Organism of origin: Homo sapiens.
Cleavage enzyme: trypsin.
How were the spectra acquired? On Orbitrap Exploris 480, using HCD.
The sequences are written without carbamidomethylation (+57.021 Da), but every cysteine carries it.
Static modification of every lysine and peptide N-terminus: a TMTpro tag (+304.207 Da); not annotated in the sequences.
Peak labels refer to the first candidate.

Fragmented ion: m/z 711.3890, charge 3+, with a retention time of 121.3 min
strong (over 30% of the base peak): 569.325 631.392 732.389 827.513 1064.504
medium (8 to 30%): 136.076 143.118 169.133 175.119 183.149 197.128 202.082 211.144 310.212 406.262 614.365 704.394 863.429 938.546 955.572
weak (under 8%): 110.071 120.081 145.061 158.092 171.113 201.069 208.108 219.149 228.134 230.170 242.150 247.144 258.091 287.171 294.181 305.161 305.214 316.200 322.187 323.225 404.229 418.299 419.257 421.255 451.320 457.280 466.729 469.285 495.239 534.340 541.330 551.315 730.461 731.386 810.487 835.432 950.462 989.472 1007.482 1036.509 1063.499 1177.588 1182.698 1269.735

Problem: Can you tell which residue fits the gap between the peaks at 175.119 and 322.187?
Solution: Delta = 147.068; match: phenylalanine (F) (residue mass 147.068).

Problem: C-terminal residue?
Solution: R = arginine.

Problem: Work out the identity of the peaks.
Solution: 175.119 = y1 +R, 322.187 = y2 +F, 421.255 = y3 +V, 534.340 = y4 +I, 631.392 = y5 +P, 316.200 = y5^2, 730.461 = y6 +V, 827.513 = y7 +P, 955.572 = y8 +Q, 1182.698 = y11 +GGL, 1269.735 = y12 +S, 406.262 = b1 +T, 569.325 = b2 +Y, 732.389 = b3 +Y, 863.429 = b4 +M, 950.462 = b5 +S, 1007.482 = b6 +G, 1064.504 = b7 +G, 1177.588 = b8 +L, 158.092 = y1-17, 305.161 = y2-17, 404.229 = y3-17, 614.365 = y5-17, 810.487 = y7-17, 938.546 = y8-17, 551.315 = b2-18, 989.472 = b6-18, 541.330 = a2, 704.394 = a3, 835.432 = a4, 1036.509 = a7, 143.118 = int GL-28, 145.061 = int SG, 169.133 = int PV-28, 171.113 = int GL, 183.149 = int PI-28, 197.128 = int PV, 202.082 = int SGG, 211.144 = int PI, 219.149 = int VF-28, 228.134 = int GGL, 242.150 = int LQ, 247.144 = int VF, 294.181 = int PVP, 310.212 = int VPI, 457.280 = int PIVF, 120.081 = immonium F, 136.076 = immonium Y, 305.214 = tag ion

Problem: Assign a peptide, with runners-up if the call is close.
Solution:
#1 TYYMSGGLQPVPIVFR | secure, 99%

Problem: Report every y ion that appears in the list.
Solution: y1, y2, y3, y4, y5, y6, y7, y8, y11 and y12.